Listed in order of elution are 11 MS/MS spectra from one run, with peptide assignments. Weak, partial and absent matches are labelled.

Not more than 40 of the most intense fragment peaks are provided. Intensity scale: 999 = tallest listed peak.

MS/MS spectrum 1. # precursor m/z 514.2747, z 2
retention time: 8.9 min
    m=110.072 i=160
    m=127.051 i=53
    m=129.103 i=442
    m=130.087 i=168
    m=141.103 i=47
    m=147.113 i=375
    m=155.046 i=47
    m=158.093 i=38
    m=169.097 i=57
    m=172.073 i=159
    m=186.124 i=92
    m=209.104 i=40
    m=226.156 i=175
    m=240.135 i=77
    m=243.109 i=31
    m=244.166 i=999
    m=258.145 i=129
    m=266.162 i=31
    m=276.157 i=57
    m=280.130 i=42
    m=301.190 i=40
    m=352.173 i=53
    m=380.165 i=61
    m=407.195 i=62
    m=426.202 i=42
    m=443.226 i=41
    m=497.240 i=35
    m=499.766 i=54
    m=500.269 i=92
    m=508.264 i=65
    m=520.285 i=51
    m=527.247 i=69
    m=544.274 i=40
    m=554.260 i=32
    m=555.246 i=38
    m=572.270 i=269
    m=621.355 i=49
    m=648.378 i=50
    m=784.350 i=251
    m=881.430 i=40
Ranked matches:
  GNAHKIMEK | confident, 99%
Assignments: Imm-H = 110.07 | y1-H2O = 129.10 | y1-NH3 = 130.09 | y1 = 147.11 | b2-NH3 = 155.05 | b2 = 172.07 | b3 = 243.11 | y2-H2O = 258.15 | y2 = 276.16 | a4 = 352.17 | b4 = 380.17 | y3 = 407.20 | b5 = 508.26 | y4 = 520.29 | b6 = 621.36 | y5 = 648.38 | b8 = 881.43

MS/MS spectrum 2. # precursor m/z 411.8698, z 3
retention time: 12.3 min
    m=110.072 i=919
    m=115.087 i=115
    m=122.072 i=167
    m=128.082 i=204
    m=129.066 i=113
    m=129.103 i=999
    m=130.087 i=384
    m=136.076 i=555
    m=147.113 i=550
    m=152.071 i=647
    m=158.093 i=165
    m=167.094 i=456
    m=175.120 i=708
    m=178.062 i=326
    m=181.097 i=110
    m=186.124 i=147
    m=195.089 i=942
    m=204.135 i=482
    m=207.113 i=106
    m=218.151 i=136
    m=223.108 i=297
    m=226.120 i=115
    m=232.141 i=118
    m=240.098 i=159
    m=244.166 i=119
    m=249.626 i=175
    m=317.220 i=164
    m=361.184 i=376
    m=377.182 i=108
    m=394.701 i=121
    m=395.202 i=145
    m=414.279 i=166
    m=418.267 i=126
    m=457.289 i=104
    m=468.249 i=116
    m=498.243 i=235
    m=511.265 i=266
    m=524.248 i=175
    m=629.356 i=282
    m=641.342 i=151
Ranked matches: no peptide assigned

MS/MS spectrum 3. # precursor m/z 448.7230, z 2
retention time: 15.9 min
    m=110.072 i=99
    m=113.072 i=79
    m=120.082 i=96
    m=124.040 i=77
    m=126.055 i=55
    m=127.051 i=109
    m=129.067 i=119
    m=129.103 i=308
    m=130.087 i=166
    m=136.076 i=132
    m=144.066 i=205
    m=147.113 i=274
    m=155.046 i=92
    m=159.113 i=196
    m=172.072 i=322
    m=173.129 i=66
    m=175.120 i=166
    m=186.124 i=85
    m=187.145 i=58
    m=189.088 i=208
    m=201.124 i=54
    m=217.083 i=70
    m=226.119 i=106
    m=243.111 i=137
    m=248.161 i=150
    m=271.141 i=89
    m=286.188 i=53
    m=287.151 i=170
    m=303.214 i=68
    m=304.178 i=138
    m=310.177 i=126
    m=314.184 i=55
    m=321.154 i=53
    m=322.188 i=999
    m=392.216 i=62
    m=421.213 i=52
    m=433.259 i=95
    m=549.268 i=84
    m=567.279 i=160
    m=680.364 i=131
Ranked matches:
  DTIEQYK | likely, 80%
  anything else | unlikely, 20%
Assignments: y1-H2O = 129.10 | y1-NH3 = 130.09 | Imm-Y = 136.08 | y1 = 147.11 | a2 = 189.09 | b2 = 217.08 | y2 = 310.18 | y3-NH3 = 421.21 | y4-H2O = 549.27 | y4 = 567.28 | y5 = 680.36

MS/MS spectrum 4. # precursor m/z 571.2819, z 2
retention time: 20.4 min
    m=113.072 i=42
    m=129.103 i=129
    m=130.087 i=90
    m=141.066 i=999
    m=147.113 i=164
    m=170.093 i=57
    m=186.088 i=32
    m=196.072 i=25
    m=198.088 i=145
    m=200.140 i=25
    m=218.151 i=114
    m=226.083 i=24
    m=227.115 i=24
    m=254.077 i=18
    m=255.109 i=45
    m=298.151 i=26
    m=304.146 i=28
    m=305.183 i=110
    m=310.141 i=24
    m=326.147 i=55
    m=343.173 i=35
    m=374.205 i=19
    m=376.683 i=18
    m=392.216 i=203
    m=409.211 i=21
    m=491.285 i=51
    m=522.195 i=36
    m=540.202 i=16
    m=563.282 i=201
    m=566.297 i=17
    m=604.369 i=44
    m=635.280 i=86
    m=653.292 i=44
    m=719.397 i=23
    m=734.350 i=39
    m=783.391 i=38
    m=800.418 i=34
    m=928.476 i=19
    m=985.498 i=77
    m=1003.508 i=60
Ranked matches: unknown

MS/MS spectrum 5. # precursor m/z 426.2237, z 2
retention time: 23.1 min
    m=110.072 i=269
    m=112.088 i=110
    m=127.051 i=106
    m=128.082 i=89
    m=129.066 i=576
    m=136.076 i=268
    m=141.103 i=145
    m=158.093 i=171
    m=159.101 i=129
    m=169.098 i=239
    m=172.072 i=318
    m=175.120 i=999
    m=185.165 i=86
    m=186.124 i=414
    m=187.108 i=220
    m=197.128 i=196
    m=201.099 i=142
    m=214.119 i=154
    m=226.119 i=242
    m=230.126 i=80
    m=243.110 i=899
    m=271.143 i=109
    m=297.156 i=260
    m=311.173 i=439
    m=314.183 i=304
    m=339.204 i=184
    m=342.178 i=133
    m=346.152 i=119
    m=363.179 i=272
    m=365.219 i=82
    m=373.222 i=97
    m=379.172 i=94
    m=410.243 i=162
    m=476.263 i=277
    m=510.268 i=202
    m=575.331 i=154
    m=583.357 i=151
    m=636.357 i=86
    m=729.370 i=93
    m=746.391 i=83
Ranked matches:
  QNVTSFR | likely, 80%
  anything else | unlikely, 20%
Assignments: Imm-R-NH3 = 112.09 | y1-NH3 = 158.09 | y1 = 175.12 | b2 = 243.11 | a3 = 314.18 | b3 = 342.18 | y4 = 510.27

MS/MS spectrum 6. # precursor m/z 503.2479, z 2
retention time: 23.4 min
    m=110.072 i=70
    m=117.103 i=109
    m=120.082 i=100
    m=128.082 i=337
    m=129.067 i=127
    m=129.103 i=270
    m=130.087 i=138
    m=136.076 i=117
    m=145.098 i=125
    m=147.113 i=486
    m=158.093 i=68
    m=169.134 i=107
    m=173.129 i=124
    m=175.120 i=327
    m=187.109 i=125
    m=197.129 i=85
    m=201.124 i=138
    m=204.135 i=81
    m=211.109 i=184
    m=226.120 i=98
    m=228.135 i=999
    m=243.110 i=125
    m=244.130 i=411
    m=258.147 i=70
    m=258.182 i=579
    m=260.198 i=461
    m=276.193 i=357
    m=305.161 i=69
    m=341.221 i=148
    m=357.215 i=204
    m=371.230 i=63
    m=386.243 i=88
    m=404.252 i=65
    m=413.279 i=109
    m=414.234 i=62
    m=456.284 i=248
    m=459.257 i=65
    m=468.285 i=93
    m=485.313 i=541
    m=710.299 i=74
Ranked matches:
  VPVDEFDGK | possible, 55%
  anything else | possible, 45%
Assignments: Imm-F = 120.08 | y1-H2O = 129.10 | y1-NH3 = 130.09 | y1 = 147.11 | a2 = 169.13 | y2-NH3 = 187.11 | b2 = 197.13 | y2 = 204.14 | y6 = 710.30

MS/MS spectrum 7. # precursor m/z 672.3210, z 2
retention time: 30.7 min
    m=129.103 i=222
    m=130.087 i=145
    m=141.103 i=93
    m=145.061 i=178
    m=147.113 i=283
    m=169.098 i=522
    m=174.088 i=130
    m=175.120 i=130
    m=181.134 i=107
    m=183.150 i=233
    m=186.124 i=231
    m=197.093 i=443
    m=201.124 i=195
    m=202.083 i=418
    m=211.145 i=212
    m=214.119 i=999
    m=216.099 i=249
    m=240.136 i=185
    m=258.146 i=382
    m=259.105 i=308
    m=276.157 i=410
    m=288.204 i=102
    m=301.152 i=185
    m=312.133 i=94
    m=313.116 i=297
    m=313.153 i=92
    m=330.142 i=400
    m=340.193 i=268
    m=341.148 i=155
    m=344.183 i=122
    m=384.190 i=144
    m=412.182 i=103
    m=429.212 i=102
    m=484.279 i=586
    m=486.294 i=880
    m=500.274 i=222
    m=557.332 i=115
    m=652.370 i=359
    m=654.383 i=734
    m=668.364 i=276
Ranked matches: unidentified

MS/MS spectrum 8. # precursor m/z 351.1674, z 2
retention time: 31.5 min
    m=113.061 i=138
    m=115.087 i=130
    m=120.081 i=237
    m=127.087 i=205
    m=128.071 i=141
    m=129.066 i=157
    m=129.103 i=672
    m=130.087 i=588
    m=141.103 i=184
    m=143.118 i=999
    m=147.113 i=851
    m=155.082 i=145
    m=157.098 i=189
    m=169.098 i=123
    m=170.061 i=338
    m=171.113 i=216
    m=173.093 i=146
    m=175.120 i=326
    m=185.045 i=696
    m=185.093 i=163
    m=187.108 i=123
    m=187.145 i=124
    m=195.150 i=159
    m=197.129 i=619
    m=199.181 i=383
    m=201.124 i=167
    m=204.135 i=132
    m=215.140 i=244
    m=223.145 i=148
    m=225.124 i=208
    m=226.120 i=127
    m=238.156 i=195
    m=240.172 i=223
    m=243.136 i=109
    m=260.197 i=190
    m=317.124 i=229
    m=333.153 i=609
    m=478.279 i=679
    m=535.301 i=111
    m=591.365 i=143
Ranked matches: none found

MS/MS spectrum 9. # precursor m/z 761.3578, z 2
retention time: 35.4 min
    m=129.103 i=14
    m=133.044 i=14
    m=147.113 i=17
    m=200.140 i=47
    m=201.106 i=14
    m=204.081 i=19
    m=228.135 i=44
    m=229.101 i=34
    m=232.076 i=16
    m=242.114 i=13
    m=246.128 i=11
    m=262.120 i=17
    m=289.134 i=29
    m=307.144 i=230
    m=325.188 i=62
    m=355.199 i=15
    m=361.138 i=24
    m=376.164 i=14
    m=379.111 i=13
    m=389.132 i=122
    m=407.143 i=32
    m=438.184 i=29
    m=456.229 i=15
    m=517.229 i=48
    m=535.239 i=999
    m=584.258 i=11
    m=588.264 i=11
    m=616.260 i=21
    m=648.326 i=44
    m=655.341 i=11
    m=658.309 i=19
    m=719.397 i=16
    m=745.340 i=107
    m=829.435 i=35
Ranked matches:
  C[Carbamidomethyl]AM[Oxidation]NSLPDIEEVK | probable, 90%
Assignments: y1-H2O = 129.10 | a1 = 133.04 | y1 = 147.11 | a2 = 204.08 | b2 = 232.08 | b3 = 379.11 | y7 = 829.44

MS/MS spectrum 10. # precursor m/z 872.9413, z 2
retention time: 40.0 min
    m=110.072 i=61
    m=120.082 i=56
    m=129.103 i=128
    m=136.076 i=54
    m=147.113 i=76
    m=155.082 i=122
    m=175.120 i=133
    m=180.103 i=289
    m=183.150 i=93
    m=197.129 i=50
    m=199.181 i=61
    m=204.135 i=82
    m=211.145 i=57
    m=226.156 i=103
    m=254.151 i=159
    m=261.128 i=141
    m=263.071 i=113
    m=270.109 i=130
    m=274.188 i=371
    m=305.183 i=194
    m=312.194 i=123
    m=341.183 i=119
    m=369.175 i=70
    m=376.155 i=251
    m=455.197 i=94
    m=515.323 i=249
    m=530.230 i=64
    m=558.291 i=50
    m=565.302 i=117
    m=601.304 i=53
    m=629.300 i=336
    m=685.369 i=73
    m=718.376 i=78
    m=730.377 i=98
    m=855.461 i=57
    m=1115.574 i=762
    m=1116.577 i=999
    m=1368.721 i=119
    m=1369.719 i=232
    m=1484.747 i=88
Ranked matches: no peptide assigned

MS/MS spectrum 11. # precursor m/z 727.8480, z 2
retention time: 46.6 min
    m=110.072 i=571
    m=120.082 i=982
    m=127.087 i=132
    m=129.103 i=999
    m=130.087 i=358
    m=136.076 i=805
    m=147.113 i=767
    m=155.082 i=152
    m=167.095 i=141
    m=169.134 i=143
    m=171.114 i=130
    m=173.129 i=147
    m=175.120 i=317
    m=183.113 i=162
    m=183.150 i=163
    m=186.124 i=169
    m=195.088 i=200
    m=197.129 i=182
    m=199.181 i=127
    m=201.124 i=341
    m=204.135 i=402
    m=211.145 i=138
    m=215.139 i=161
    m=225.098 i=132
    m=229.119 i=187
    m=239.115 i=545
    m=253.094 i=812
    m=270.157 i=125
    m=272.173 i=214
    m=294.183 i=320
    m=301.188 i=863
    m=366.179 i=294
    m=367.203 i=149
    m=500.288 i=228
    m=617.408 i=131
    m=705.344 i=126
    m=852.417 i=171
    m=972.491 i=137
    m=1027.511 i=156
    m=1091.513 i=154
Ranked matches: no confident match

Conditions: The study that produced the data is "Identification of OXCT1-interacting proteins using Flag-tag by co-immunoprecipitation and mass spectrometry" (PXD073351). The sample derives from Homo sapiens. The sample: strain: Huh7; material: cells; extract: Flag immunoprecipitate, in-gel trypsin digest. Peptides were generated by digestion with trypsin. Which instrument and fragmentation? Q Exactive HF-X and HCD.